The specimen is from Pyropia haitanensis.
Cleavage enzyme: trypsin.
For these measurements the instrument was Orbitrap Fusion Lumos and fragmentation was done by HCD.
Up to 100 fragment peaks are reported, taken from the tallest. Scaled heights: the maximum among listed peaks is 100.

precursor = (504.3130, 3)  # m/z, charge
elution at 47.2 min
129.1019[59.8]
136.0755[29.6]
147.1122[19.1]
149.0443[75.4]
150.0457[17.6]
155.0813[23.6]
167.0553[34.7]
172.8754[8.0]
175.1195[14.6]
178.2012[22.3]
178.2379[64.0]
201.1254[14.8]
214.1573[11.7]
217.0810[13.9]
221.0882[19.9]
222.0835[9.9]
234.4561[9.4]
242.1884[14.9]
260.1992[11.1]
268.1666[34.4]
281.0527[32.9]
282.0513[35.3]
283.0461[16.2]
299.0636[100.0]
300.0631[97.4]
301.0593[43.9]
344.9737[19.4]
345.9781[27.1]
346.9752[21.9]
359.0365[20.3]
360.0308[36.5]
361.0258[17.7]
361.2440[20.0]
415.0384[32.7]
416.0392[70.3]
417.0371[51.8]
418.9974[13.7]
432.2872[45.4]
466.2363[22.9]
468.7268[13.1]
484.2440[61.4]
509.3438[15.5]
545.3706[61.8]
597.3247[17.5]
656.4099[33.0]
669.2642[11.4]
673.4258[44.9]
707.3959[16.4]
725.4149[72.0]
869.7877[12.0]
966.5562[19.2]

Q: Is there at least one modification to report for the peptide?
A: No, none to report.

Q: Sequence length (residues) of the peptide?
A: 14 amino acid residues.

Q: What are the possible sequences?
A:
1. KIPGLTDLQIATLK (confidence 0.99)

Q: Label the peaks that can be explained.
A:
  129.1019 y1-H2O
  147.1122 y1
  242.1884 b2
  260.1992 y2
  268.1666 internal IPG
  361.2440 y3
  432.2872 y4
  484.2440 internal PGLTD
  509.3438 b5
  545.3706 y5
  597.3247 internal PGLTDL
  656.4099 y6-NH3
  673.4258 y6
  707.3959 b7-H2O
  725.4149 b7
  966.5562 b9

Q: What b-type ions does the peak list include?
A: b2, b5, b7 and b9.

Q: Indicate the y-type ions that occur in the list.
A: y1, y2, y3, y4, y5 and y6.

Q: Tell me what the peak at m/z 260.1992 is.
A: m/z: 260.1992 | Ion: y2 | Description: the last 2 residues (LK), charge 1+